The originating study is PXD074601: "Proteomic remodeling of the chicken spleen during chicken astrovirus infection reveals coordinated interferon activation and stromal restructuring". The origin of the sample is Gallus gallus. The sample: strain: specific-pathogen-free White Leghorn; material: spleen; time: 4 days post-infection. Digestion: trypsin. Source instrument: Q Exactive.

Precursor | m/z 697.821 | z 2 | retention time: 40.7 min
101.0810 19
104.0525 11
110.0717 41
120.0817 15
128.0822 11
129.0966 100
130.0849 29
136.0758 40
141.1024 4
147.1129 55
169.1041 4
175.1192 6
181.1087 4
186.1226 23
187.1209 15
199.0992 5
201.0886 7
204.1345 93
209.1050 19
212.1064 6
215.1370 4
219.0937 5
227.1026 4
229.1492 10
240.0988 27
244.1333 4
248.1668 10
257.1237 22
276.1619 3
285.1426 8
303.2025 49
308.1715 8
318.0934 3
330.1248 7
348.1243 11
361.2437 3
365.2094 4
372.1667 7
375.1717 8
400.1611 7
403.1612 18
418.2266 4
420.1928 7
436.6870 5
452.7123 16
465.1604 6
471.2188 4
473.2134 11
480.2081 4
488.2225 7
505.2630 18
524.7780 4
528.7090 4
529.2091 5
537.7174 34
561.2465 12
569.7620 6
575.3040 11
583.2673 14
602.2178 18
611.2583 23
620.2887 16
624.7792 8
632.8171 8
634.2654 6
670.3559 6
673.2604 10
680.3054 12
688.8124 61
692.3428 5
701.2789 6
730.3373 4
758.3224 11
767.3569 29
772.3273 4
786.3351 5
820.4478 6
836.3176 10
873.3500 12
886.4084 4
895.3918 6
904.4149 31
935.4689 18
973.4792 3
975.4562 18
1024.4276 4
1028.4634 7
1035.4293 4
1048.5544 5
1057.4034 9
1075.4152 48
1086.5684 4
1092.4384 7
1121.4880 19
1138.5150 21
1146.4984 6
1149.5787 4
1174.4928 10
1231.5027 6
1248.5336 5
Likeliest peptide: QQYAHFDSDVGK
Confidence: near certain, 99%
PTMs: none; Chemical formula: C61H87N17O21; Calculated monoisotopic mass: 1393.6262 Da; Matched intensity: 63%; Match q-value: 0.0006; Stretches of unproven order: none
Fragment matches:
mz,ion
110.0717,Imm-H
120.0817,Imm-F
130.0849,y1-NH3
136.0758,Imm-Y
147.1129,y1
181.1087,internal AH-CO
186.1226,y2-H2O
204.1345,y2
209.1050,internal AH
240.0988,b2-NH3
257.1237,b2
303.2025,y3
318.0934,internal DSD
372.1667,internal YAH
400.1611,internal HFD
403.1612,b3-NH3
418.2266,y4
420.1928,b3
436.6870,b7-H2O++
452.7123,y8++
465.1604,internal FDSD
473.2134,b4-H2O
480.2081,b8-H2O++
505.2630,y5
537.7174,b9-H2O++
561.2465,y10-NH3++
569.7620,y10++
611.2583,b5-NH3
620.2887,y6
688.8124,parent-H2O++
758.3224,b6-NH3
767.3569,y7
873.3500,b7-NH3
886.4084,y8-H2O
904.4149,y8
975.4562,y9
1075.4152,b9-NH3
1092.4384,b9
1121.4880,y10-NH3
1138.5150,y10
1231.5027,b11-NH3
1248.5336,b11